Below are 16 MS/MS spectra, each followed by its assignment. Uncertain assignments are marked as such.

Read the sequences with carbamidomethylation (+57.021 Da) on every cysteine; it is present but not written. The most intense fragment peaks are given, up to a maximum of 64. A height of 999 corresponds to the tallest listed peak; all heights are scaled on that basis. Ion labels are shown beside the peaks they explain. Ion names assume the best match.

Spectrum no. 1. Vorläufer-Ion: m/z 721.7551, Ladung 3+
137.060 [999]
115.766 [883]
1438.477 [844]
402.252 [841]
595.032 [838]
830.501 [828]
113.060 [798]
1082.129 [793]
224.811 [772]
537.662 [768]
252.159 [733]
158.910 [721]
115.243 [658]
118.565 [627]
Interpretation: not identified

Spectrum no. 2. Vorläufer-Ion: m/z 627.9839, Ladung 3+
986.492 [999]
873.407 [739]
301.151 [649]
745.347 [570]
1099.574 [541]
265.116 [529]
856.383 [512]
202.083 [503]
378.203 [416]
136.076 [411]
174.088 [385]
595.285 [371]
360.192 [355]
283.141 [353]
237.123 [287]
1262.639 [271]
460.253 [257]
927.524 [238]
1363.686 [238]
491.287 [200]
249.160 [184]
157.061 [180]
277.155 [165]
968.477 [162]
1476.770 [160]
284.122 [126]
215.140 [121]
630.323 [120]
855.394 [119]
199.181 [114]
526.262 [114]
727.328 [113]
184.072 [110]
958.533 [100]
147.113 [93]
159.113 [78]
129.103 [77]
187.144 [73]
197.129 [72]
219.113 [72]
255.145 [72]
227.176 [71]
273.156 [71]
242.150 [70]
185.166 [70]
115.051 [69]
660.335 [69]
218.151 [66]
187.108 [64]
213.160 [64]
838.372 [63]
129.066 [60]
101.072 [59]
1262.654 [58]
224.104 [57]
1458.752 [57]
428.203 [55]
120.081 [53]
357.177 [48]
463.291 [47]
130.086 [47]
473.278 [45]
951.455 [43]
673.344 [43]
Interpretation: no confident match

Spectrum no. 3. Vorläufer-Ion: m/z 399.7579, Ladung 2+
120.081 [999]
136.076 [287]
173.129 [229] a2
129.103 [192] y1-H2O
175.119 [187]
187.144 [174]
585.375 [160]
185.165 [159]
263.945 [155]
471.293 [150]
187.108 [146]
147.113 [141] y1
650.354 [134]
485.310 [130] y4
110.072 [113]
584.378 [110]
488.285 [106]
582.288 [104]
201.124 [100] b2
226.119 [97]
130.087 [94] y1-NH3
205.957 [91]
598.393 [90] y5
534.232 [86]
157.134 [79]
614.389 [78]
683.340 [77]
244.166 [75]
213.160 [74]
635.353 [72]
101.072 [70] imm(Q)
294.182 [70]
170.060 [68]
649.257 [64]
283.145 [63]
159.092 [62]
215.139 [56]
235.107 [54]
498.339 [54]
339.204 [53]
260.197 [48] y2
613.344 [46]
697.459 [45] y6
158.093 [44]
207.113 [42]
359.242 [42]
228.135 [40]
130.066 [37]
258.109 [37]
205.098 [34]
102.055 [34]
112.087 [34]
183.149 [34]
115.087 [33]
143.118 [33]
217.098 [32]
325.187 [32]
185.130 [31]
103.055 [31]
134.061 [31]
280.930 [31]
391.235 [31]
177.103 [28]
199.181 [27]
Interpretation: TVLPQLK [likely]

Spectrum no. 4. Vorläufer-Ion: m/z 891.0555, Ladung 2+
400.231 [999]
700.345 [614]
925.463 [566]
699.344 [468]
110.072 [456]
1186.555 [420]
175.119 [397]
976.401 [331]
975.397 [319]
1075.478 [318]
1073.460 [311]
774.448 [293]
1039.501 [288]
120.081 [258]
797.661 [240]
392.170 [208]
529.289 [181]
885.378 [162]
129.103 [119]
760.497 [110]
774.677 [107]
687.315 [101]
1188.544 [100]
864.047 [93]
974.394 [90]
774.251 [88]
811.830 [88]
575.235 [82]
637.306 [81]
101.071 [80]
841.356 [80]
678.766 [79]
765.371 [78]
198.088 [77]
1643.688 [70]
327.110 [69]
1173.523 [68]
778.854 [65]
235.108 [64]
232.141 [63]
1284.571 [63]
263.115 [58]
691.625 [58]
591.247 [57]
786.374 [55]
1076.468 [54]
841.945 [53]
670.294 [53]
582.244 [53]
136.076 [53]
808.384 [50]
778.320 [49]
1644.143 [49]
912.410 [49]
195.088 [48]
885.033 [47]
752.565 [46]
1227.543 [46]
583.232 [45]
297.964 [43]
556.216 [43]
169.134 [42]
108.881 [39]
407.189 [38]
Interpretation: no confident match

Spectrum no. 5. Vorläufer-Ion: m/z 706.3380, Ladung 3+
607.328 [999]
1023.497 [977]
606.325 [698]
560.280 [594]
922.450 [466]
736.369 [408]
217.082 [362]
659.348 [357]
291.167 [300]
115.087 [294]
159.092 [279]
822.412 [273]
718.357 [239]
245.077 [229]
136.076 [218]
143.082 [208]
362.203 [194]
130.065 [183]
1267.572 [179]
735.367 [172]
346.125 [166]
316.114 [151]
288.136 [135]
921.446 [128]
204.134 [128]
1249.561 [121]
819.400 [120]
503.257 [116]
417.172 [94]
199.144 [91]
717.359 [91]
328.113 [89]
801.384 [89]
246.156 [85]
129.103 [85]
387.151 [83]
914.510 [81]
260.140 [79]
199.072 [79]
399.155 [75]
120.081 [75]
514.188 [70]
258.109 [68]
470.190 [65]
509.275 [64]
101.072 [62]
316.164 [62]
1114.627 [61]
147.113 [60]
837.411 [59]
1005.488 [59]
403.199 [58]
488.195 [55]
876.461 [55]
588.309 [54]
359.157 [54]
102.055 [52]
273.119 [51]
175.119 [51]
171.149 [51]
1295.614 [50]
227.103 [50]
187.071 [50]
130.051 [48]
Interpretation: unknown

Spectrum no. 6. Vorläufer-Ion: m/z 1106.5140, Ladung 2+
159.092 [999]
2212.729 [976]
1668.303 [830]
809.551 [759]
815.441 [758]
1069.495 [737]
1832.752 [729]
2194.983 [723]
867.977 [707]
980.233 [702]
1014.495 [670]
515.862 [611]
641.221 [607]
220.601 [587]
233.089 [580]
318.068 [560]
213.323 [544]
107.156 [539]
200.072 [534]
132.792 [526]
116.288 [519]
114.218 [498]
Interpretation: none found

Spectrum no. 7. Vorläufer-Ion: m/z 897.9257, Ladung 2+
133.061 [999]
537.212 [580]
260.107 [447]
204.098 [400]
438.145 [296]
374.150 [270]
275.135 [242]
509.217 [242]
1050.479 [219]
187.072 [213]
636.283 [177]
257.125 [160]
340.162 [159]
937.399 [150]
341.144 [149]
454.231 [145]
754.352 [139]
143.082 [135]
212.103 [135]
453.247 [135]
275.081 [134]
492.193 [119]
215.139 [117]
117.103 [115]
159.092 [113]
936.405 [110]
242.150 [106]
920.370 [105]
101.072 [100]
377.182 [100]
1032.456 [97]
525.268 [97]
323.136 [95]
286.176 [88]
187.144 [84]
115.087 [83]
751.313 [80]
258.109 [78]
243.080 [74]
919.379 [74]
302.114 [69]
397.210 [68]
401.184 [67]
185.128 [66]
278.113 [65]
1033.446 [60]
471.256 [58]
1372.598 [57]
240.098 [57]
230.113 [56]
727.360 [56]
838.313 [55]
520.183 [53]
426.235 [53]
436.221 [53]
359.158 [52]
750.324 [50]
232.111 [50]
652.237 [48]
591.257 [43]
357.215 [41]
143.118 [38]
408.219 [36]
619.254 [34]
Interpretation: unidentified

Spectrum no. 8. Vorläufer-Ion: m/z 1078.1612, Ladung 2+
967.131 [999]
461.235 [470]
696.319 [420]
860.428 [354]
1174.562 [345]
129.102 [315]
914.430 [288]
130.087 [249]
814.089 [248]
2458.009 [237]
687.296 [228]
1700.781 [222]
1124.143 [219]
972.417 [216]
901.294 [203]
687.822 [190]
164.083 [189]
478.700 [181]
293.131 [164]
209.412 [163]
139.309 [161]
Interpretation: no reliable match

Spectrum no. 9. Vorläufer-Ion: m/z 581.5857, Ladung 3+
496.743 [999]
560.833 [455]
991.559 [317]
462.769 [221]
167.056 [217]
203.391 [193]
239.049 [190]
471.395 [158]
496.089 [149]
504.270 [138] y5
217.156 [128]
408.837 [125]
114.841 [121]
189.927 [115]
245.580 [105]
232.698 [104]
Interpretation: CGYDGYPSNPQQSAAK [possible]

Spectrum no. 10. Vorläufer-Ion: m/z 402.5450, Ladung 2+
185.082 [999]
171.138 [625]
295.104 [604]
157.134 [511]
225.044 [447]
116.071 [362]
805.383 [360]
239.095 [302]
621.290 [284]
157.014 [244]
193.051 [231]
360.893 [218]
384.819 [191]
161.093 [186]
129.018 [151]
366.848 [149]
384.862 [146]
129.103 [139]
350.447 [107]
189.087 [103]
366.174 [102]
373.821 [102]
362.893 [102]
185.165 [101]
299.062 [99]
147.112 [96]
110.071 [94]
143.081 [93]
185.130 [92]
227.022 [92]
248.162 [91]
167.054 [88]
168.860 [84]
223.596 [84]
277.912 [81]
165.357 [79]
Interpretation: no confident match

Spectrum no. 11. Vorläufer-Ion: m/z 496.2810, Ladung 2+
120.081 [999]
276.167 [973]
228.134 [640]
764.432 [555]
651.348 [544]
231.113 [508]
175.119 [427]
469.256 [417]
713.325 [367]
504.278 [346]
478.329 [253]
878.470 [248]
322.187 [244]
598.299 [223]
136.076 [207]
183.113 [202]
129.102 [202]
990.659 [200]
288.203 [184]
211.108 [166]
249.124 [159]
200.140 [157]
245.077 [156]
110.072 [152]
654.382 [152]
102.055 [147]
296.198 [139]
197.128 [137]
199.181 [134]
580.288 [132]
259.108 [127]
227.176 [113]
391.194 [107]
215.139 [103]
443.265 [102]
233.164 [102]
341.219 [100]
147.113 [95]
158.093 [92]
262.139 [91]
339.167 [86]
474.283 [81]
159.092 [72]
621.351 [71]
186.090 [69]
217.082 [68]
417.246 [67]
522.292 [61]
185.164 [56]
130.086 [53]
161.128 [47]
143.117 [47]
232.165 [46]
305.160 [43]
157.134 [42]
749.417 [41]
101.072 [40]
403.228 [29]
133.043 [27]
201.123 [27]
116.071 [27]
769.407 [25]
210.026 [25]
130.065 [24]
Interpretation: none found

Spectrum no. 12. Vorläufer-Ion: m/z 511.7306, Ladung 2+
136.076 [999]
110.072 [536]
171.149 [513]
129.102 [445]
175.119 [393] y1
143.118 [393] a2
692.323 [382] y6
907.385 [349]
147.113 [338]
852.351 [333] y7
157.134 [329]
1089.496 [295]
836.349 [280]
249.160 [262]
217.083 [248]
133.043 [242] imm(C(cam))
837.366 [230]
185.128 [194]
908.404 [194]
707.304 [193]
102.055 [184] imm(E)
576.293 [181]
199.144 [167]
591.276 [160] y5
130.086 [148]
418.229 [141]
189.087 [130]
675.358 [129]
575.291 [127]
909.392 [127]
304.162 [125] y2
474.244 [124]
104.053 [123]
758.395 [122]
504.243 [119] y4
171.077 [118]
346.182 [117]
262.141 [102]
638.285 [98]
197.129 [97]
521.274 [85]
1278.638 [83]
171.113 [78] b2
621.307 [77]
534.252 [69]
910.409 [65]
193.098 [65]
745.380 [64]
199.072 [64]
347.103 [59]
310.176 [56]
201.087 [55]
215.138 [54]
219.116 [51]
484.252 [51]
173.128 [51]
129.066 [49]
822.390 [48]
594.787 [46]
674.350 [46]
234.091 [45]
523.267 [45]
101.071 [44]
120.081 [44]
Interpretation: GICTSAEER [probable]
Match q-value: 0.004 | Order not shown by the fragments: G1-I2, A6-E7

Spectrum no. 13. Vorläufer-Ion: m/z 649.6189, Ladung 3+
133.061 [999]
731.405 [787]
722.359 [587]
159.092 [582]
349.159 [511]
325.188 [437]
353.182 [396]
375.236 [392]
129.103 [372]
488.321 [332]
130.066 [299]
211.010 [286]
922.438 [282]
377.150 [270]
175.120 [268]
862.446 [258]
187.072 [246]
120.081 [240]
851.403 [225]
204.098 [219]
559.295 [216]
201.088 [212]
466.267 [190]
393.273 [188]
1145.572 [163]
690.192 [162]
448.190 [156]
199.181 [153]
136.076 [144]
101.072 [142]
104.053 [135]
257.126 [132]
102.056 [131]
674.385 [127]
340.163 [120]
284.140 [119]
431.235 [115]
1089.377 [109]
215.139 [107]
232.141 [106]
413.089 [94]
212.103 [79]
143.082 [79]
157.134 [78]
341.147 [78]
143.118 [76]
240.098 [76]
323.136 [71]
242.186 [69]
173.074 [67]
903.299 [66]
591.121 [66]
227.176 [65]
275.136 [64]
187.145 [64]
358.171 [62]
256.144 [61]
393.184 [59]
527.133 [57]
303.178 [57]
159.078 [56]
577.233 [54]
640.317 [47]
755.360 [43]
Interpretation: no reliable match

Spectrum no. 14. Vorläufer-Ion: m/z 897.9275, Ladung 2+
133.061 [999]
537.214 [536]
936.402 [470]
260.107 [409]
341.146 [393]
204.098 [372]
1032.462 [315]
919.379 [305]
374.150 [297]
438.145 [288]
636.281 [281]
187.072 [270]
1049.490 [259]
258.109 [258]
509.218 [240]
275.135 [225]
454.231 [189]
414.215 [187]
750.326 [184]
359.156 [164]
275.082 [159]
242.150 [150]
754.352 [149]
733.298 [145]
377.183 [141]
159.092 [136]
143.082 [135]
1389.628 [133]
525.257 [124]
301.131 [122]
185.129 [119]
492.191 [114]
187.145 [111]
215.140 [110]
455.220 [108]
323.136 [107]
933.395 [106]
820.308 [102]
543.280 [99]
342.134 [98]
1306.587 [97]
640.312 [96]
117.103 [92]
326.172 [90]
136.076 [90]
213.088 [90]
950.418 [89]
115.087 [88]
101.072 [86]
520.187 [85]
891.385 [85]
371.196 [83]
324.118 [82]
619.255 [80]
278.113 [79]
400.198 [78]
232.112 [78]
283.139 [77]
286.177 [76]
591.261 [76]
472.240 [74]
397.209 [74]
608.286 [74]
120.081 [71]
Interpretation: no reliable match

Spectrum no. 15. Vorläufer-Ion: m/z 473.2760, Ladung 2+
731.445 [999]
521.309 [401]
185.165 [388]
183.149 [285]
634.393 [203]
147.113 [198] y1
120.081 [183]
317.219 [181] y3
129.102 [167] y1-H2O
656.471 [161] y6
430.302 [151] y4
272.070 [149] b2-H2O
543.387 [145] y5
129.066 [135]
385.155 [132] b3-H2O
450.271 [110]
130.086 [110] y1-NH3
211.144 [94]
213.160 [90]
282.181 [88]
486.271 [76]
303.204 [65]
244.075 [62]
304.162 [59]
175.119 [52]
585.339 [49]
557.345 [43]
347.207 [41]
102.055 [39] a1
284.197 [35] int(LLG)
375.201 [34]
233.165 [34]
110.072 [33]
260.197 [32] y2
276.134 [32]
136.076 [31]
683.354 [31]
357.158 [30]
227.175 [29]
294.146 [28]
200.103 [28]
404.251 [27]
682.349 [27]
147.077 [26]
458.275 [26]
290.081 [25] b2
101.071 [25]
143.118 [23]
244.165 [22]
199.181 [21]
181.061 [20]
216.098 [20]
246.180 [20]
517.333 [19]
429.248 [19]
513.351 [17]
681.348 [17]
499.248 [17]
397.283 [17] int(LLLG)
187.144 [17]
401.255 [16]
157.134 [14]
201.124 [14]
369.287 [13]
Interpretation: ECLLLGLK [confident]
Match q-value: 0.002 | Order not shown by the fragments: E1-C2

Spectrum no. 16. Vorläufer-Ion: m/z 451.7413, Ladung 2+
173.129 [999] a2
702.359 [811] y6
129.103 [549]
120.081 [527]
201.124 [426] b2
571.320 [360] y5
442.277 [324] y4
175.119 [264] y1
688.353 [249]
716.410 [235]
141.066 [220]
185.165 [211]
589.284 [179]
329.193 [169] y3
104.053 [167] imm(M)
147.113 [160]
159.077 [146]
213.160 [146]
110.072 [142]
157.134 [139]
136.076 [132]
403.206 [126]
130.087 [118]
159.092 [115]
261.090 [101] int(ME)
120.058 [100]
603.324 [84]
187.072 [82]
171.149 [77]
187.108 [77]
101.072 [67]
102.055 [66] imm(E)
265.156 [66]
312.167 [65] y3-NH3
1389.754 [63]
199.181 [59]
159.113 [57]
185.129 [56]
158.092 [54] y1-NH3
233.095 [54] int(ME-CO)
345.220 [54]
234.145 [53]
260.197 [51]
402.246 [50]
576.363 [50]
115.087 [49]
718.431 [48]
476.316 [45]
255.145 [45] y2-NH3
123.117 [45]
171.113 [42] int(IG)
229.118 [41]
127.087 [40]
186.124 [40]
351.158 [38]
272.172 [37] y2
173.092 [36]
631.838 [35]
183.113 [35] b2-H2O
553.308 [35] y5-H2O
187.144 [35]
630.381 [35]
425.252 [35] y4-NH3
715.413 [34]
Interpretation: SLMEIGPR [confident]
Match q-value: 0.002 | Order not shown by the fragments: S1-L2

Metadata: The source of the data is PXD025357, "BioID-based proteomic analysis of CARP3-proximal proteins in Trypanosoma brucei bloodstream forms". Sampled organism(s): Trypanosoma brucei. Digest: trypsin. Mass spectrometer used: Q Exactive. Peaks come from MaxQuant's processed lists, in which most multiply charged fragments are given as 1+.